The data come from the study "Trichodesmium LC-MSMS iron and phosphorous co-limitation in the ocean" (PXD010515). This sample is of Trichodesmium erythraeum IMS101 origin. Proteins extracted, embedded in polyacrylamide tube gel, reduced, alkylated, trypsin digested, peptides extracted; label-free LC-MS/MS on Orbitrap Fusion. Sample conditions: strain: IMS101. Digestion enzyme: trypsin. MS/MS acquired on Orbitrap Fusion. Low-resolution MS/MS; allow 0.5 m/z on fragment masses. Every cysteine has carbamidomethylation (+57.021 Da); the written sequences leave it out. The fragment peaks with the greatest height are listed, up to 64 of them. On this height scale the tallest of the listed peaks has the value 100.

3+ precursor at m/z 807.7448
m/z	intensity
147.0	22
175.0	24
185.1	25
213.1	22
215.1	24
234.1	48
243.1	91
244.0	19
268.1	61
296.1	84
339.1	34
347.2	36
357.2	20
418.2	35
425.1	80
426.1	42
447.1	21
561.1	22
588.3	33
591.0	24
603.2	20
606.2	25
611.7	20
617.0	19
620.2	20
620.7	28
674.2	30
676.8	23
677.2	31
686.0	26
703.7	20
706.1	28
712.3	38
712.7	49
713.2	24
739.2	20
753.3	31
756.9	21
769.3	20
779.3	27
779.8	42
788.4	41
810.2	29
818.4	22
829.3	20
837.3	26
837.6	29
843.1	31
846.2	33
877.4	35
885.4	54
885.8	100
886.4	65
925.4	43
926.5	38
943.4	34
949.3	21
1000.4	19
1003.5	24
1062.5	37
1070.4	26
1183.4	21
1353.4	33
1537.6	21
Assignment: (-17.03)-QAIELNPDFSNFHHSLGLALSK - 99%
Precursor error: +0.0 ppm
Intensity explained: 35%
Bonds covered: 14 of 21
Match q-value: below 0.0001
Species: Trichodesmium erythraeum
Residues whose order the peaks leave open: Q1-I3, L5-N6, S10-F12, S15-L16, G17-L18
Matched peaks:
- y1+, 147.0
- b4++, 213.1
- y2+, 234.1
- a3+, 268.1
- b3+, 296.1
- y3+, 347.2
- y4+, 418.2
- b4+, 425.1
- y6+, 588.3
- y13++, 706.1
- y14++, 779.8
- y8+, 788.4
- y15++, 837.3
- y16++, 885.8
- y9+, 925.4
- y10+, 1062.5